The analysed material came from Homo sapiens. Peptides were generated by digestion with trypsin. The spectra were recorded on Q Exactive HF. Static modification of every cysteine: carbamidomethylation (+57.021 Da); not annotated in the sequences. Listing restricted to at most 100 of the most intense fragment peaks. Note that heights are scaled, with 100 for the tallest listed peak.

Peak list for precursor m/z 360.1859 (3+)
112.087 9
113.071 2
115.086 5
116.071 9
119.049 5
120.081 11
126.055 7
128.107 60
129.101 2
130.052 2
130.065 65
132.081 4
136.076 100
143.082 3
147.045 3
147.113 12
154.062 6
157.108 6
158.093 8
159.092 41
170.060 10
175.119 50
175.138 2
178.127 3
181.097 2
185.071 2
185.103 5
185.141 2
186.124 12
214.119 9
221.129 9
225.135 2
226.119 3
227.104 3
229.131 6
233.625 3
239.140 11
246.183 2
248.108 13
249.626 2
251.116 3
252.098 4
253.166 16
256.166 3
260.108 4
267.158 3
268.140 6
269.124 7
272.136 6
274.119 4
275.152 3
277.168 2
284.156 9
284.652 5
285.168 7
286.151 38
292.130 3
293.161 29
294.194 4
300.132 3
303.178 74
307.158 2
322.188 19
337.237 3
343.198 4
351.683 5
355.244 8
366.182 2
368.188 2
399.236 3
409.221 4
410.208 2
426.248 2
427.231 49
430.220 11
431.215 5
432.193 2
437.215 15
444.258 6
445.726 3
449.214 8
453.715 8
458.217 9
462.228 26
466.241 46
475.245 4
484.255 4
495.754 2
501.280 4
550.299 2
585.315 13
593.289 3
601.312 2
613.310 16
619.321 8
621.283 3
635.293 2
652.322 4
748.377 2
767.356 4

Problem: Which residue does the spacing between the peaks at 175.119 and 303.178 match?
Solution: The interval measures 128.059 and matches glutamine (Q), residue mass 128.059.

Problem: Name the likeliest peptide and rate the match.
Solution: (ac)-IRDWYQR
Estimated confidence: good, 90%

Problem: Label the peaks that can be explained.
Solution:
Imm-Y: 136.076
y2: 303.178
a1: 128.107
y1: 175.119
b3: 427.231
y3: 466.241
Imm-W: 159.092
y2-NH3: 286.151
y6++: 462.228
b4: 613.310
a4: 585.315
Imm-R-NH3: 112.087
internal RDW: 458.217
b3++: 214.119
y1-NH3: 158.093
y3-NH3: 449.214
y6-NH3++: 453.715
y2-H2O: 285.168
internal RD: 272.136
y1-H2O: 157.108
b3-H2O: 409.221
y4: 652.322
b2-H2O: 294.194
internal YQ: 292.130
a3: 399.236
internal RDWY: 621.283
y3++: 233.625
b3-NH3: 410.208
b4++: 307.158
y4-NH3: 635.293

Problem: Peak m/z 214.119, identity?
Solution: At m/z 214.119: b3++, corresponding to the first 3 residues (IRD), charge 2+.

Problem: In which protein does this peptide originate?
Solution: Keratin, type I cytoskeletal 14 (KRT14, P02533), residues 147 to 153 (not unique: other genes encoding it, 2).

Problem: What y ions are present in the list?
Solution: y1, y2, y3, y4 and y6.